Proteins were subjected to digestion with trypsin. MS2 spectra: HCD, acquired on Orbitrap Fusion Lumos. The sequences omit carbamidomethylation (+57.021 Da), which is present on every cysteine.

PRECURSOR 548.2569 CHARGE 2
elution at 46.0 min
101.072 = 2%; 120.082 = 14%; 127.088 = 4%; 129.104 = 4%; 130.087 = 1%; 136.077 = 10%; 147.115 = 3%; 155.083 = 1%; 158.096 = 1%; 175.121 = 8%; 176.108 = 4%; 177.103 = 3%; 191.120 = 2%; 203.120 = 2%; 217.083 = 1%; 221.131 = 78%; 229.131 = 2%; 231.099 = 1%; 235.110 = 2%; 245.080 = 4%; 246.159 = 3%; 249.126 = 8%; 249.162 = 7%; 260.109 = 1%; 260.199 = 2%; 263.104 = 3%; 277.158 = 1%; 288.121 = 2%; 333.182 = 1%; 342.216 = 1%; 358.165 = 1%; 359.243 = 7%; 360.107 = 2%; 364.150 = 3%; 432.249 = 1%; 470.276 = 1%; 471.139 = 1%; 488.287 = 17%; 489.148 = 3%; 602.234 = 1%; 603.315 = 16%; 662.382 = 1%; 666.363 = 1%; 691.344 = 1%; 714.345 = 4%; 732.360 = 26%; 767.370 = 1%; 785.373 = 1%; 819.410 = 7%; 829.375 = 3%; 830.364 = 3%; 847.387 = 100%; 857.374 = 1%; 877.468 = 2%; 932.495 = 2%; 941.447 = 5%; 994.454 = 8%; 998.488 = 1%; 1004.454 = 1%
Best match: TFDEDELAR
Assignment confidence: 99%
Also possible: none found
Modified residues: none
Formula: C46H70N12O19
Precursor mass error: +10.2 ppm
Intensity explained: 80%
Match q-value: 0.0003
Order not shown by the fragments: none
Fragment matches: imm. F = 120.08; y1-NH3 = 158.10; y1 = 175.12; internal DE-CO = 217.08; a2 = 221.13; y2-NH3 = 229.13; internal FD-CO = 235.11; internal DE = 245.08; y2 = 246.16; b2 = 249.13; internal FD = 263.10; y3-NH3 = 342.22; internal DEL = 358.17; y3 = 359.24; internal DED = 360.11; b3 = 364.15; y4-H2O = 470.28; y4 = 488.29; internal DEDE = 489.15; y5 = 603.32; y6-H2O = 714.35; y6 = 732.36; y7-H2O = 829.38; y7-NH3 = 830.36; y7 = 847.39; y8 = 994.45